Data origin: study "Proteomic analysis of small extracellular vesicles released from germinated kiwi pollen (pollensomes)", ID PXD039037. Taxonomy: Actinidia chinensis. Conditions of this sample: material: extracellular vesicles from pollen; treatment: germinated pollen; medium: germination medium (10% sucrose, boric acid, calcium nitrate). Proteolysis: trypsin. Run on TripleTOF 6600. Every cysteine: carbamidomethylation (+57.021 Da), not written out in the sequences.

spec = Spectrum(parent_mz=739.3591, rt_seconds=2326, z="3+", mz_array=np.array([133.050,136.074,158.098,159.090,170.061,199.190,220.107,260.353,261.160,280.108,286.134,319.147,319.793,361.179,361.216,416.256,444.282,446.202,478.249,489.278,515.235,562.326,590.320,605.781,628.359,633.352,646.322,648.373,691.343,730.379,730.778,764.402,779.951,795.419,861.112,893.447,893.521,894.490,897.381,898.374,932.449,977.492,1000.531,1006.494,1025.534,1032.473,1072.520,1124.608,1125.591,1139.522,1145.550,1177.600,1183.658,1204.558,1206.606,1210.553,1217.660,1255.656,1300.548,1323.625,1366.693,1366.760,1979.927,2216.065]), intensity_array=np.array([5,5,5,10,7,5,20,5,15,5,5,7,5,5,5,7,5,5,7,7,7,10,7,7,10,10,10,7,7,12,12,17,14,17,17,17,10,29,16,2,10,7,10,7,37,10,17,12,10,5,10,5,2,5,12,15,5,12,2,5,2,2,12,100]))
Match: VHCEEELIEAIEMATGEKK
Estimated confidence: 99%
Mods: only the fixed ones | Elemental formula: C93H154N24O34S2 | Monoisotopic mass: 2215.0501 Da | Matched intensity: 33% | Bond coverage: 9 of 18 | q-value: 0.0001 | From protein: pyruvate decarboxylase (CEY00_Acc25802, A0A2R6PPS6) | Position in protein: 548-566 | Taxon: Actinidia chinensis | Precursor neutral mass: 2215.055 Da
Fragment matches:
| m/z | ion |
|---|---|
| 562.33 | y5 |
| 605.78 | b10(2+) |
| 633.35 | y6 |
| 764.40 | y7 |
| 893.45 | y8 |
| 897.38 | b7 |
| 1139.52 | b9 |
| 1206.61 | y11 |
| 1210.55 | b10 |
| 1323.63 | b11 |
| 1979.93 | y17 |
| 2216.07 | p |